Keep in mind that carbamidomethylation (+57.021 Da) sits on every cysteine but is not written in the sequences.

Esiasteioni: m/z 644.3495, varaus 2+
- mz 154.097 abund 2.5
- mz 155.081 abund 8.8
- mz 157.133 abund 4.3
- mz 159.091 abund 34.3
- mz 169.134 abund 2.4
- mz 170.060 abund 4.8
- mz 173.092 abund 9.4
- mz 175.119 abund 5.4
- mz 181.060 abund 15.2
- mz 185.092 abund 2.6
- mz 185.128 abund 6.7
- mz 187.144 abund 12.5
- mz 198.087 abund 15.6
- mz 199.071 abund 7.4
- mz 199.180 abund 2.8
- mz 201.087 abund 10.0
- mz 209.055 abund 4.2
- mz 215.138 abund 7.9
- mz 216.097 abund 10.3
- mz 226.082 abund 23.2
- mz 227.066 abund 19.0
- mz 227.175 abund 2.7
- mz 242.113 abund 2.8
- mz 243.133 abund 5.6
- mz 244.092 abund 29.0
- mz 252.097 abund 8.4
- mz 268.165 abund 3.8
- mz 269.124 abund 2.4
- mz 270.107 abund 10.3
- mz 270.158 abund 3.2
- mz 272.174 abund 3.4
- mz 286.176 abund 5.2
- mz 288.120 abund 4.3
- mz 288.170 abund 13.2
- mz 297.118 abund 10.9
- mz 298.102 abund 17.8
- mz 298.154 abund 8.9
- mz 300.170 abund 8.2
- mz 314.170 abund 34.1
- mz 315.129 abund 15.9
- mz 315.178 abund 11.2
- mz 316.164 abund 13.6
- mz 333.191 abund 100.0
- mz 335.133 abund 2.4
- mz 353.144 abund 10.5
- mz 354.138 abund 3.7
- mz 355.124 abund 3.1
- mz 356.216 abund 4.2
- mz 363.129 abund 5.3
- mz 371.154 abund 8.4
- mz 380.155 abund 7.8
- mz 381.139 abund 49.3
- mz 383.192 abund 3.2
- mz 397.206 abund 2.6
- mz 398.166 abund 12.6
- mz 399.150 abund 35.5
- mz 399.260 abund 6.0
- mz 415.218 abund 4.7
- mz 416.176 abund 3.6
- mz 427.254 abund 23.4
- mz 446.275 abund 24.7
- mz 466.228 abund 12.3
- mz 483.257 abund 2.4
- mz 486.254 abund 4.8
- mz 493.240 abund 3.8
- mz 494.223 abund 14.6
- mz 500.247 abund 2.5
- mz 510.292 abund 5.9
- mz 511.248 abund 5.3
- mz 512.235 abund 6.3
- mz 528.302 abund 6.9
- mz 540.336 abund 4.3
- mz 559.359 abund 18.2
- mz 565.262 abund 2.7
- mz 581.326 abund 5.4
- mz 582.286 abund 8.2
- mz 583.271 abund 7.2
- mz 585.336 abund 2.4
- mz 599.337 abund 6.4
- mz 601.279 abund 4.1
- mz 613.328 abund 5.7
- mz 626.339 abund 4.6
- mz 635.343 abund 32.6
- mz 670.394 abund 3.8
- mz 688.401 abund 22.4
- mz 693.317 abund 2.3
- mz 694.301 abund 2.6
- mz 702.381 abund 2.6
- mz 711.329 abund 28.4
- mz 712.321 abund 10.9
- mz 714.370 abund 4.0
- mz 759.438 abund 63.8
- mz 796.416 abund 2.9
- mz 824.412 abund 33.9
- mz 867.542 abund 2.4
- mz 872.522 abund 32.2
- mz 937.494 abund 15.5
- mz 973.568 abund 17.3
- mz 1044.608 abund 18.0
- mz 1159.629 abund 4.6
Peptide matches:
* QDATLAELIWK [99%]
Modified residues: none
Formula: C59H94N14O18
Error: -2.0 ppm
Explained intensity: 73%
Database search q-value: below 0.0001
Protein: Fumarylacetoacetate hydrolase family protein (SPO3691, Q5LM73)
Order not shown by the fragments: W10-K11
What each peak is:
333.19,y2+
446.28,y3+
559.36,y4+
688.40,y5+
759.44,y6+
872.52,y7+
973.57,y8+
1044.61,y9+
1159.63,y10+
244.09,b2+
315.13,b3+
416.18,b4+
315.18,y2-H2O+
316.16,y2-NH3+
670.39,y5-H2O+
226.08,b2-H2O+
227.07,b2-NH3+
297.12,b3-H2O+
298.10,b3-NH3+
398.17,b4-H2O+
399.15,b4-NH3+
511.25,b5-H2O+
512.24,b5-NH3+
582.29,b6-H2O+
583.27,b6-NH3+
711.33,b7-H2O+
824.41,b8-H2O+
937.49,b9-H2O+
216.10,a2+
635.34,parent-H2O++
155.08,int(AT-H2O)
157.13,int(LA-CO)
173.09,int(AT)
185.13,int(LA)
187.14,int(TL-CO)
199.18,int(LI-CO)
201.09,int(AE)
215.14,int(TL)
227.18,int(LI)
243.13,int(EL)
268.17,int(ATL-H2O)
270.11,int(DAT-H2O)
272.17,int(IW-CO)
286.18,int(ATL)
288.12,int(DAT)
300.17,int(IW)
314.17,int(LAE)
356.22,int(ELI)
415.22,int(TLAE)
427.25,int(LAEL)
159.09,W immonium

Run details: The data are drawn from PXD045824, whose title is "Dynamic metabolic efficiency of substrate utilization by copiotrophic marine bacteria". Organisms in this study: Alteromonas macleodii and Ruegeria pomeroyi DSS-3. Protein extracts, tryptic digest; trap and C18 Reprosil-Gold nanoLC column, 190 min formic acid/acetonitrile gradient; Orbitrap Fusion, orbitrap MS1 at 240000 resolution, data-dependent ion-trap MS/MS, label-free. Sample details: strain: DSS-3; material: cells; medium: acetate. Enzymatic digestion was performed using trypsin. Data acquired on Orbitrap Fusion.